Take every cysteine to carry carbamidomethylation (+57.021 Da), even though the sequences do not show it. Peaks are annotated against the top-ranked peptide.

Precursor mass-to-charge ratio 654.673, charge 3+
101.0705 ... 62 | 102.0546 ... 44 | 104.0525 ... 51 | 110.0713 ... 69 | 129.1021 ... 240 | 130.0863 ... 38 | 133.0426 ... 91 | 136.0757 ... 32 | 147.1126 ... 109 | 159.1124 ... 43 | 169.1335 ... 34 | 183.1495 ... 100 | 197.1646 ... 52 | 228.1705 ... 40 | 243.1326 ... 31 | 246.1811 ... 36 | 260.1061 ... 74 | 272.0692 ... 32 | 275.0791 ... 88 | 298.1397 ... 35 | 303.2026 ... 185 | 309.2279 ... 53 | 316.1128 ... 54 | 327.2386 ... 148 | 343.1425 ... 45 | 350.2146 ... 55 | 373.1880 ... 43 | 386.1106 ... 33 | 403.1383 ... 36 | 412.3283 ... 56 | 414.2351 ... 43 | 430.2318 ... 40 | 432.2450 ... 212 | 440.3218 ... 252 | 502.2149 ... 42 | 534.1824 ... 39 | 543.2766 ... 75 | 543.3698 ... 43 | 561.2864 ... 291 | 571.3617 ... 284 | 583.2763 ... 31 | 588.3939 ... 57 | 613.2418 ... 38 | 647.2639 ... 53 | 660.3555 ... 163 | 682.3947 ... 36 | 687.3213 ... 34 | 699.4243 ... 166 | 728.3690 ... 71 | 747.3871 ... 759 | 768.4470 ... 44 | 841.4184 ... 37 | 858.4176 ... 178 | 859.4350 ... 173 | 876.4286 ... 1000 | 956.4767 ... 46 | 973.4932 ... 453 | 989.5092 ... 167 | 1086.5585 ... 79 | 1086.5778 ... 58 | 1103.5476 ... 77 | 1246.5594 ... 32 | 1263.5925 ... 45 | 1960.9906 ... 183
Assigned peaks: y1 147.1126, y2 246.1811, y3 303.2026, y4 432.2450, y5 561.2864, y6 660.3555, y7 747.3871, y8 876.4286, y9 989.5092, y10 1103.5476, y11 1263.5925, b2 228.1705, b3 327.2386, b4 440.3218, b5 571.3617, b6 699.4243, b6^2+ 350.2146, b7^2+ 430.2318, b8 973.4932, b9 1086.5778, y1-H2O 129.1021, y1-NH3 130.0863, y4-H2O 414.2351, y5-H2O 543.2766, y8-H2O 858.4176, y11-NH3 1246.5594, y12-H2O^2+ 687.3213, b3-H2O 309.2279, b6-NH3 682.3947, b8-NH3 956.4767, a4 412.3283, a5 543.3698, int. IE 243.1326, int. MQ 260.1061, int. CN 275.0791, int. EEG 316.1128, int. LMQ 373.1880, int. QCN 403.1383, int. MQCN 534.1824, immonium Q 101.0705, immonium E 102.0546, immonium M 104.0525, immonium C(cam) 133.0426
Peptide call: KVVLMQCNIESVEEGVK - firm
Formula: C83H144N22O28S2 | Intensity explained: 82% | Neutral mass: 1960.997 Da

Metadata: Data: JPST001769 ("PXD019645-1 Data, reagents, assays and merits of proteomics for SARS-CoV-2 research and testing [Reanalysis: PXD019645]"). Digest: trypsin. Acquired on Orbitrap Fusion Lumos.